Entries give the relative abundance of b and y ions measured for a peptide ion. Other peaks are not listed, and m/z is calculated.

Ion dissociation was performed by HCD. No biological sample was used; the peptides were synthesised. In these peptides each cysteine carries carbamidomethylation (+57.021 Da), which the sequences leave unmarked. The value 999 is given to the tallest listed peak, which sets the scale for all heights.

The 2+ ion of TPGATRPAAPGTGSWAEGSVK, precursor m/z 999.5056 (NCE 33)
147.113	456	y1+
246.181	434	y2+
256.129	130	b3+
333.213	304	y3+
390.235	803	y4+
519.277	586	y5+
584.315	326	b6+
590.314	348	y6+
611.812	369	b14++
704.852	174	b15++
740.371	391	b16++
752.405	304	b8+
804.892	261	b17++
823.442	999	b9+
833.403	195	b18++
863.426	152	y8+
900.455	174	y19++
948.982	369	y20++
1135.585	261	b13+
1175.569	565	y12+
1222.617	673	b14+
1408.697	261	b15+
1414.696	391	y15+
1479.734	391	b16+
1608.776	521	b17+
1752.830	174	b19+

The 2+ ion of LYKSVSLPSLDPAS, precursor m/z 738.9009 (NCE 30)
177.087	30	y2+
274.140	999	y3+
277.155	40	b2+
389.167	160	y4+
405.250	20	b3+
492.282	40	b4+
502.251	10	y5+
591.350	60	b5+
602.335	20	b11++
678.382	80	b6+
686.336	380	y7+
791.466	300	b7+
799.420	50	y8+
888.519	20	b8+
975.551	20	b9+
1088.635	40	b10+
1200.647	20	y12+
1203.662	200	b11+

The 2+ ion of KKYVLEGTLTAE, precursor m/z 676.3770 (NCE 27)
148.060	749	y1+
219.098	999	y2+
257.197	150	b2+
320.145	400	y3+
420.261	100	b3+
433.229	150	y4+
460.266	100	b8++
516.808	300	b9++
519.329	300	b4+
567.332	799	b10++
591.298	100	y6+
602.850	899	b11++
632.413	350	b5+
720.341	150	y7+
761.456	500	b6+
818.477	100	b7+
833.425	100	y8+
919.525	400	b8+
1032.609	849	b9+
1133.656	849	b10+
1204.694	300	b11+

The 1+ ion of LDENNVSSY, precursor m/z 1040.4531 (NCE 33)
182.081	110	y1+
229.118	410	b2+
269.113	80	y2+
356.145	80	y3+
472.204	460	b4+
586.247	999	b5+
685.315	779	b6+
772.347	90	b7+

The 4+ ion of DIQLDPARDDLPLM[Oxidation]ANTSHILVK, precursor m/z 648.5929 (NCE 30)
147.113	333	y1+
229.118	651	b2+
246.181	197	y2+
357.177	530	b3+
359.265	197	y3+
447.252	182	y12+++
456.269	76	y8++
472.349	61	y4+
491.788	76	y9++
565.305	288	y10++
609.408	91	y5+
669.695	379	y18+++
670.374	999	y12++
682.341	76	b6+
696.440	303	y6+
708.037	212	y19+++
745.732	363	y20+++
782.730	620	b21+++
788.418	348	y21+++
797.488	227	y7+
982.568	530	y9+
1004.038	242	y18++
1024.506	318	b9+
1061.552	197	y19++
1129.603	318	y10+
1252.617	61	b11+

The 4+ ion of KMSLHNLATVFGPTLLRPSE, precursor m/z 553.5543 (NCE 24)
148.060	322	y1+
332.145	193	y3+
356.184	64	b6++
357.711	64	y6++
412.726	129	b7++
433.901	64	b12+++
448.245	129	b8++
456.761	709	y8++
485.272	193	y9++
488.246	258	y4+
498.768	193	b9++
499.934	129	b14+++
548.303	612	b10++
601.330	774	y5+
621.837	322	b11++
622.348	161	y17+++
627.357	129	b17+++
650.348	999	b12++
714.414	354	y6+
749.398	226	b14++
805.940	32	b15++
815.462	226	y7+
912.515	97	y8+
969.536	64	y9+
1095.598	32	b10+

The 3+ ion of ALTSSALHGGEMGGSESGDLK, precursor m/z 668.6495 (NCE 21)
147.113	10	y1+
185.128	230	b2+
260.197	50	y2+
286.176	60	b3+
425.201	20	y9++
432.245	10	y4+
490.721	40	y10++
512.757	20	b11++
519.277	20	y5+
578.277	20	b12++
606.788	30	b13++
635.298	10	b14++
648.320	30	y6+
680.794	30	y14++
735.352	20	y7+
737.336	50	y15++
772.854	80	y16++
792.373	50	y8+
816.370	150	y17++
849.395	100	y9+
859.886	260	y18++
910.410	999	y19++
980.435	20	y10+
1024.506	40	b11+
1155.546	10	b12+

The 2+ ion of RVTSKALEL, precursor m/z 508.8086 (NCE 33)
132.102	203	y1+
256.177	47	b2+
261.145	203	y2+
286.679	62	b5++
322.198	297	b6++
357.224	172	b3+
374.229	47	y3+
378.740	546	b7++
443.261	593	b8++
444.257	250	b4+
445.266	31	y4+
572.352	687	b5+
573.361	187	y5+
643.389	999	b6+
756.473	718	b7+
885.515	125	b8+

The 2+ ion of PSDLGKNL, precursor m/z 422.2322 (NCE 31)
132.102	220	y1+
185.092	440	b2+
246.145	260	y2+
299.663	60	b6++
300.119	999	b3+
356.685	130	b7++
374.240	230	y3+
413.203	230	b4+
431.261	470	y4+
470.225	160	b5+
544.345	330	y5+
659.372	180	y6+
712.362	70	b7+
746.404	589	y7+